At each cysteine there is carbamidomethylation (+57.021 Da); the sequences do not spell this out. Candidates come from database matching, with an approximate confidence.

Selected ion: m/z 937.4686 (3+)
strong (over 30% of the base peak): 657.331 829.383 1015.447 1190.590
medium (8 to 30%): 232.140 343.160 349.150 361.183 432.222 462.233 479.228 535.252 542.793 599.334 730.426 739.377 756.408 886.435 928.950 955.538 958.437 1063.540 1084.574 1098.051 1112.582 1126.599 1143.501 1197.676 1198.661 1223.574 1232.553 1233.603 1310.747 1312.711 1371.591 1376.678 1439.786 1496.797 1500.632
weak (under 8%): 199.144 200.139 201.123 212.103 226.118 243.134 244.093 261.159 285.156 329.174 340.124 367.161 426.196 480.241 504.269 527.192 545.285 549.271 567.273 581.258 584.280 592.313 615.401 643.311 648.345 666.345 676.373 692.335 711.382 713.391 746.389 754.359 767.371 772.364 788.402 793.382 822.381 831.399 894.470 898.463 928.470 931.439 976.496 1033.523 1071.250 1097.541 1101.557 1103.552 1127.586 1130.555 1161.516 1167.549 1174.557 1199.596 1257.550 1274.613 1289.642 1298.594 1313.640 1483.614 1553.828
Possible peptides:
* VVFLRDPQELLEGGNQGEGDPQAEGR - 99%
PTMs: none | Error: +7.4 ppm | Intensity explained: 52%
Labelled peaks: b2 (199.144) | internal-PQ (226.118) | y2 (232.140) | internal-EL (243.134) | internal-EGG (244.093) | internal-FL (261.159) | y6^2 (329.174) | y3 (361.183) | internal-PQAE (426.196) | y4 (432.222) | b9^2 (542.793) | b10^2 (599.334) | b5 (615.401) | y6 (657.331) | b12-H2O^2 (711.382) | b6-NH3 (713.391) | b6 (730.426) | y7-H2O (754.359) | y7 (772.364) | y8 (829.383) | b16^2 (898.463) | b8 (955.538) | y9 (958.437) | y10 (1015.447) | b9 (1084.574) | y11 (1143.501) | y22-H2O^2 (1167.549) | b10 (1197.676) | y12 (1257.550) | b11 (1310.747) | y14 (1371.591) | b12 (1439.786) | y15-NH3 (1483.614) | b13 (1496.797) | y15 (1500.632) | b14 (1553.828)

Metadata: The sample was prepared from Homo sapiens. The sample: material: cell lysate tryptic digest; method: 1D RP UHPLC-MS/MS, 240 min gradient. MS2 fragmentation method: HCD.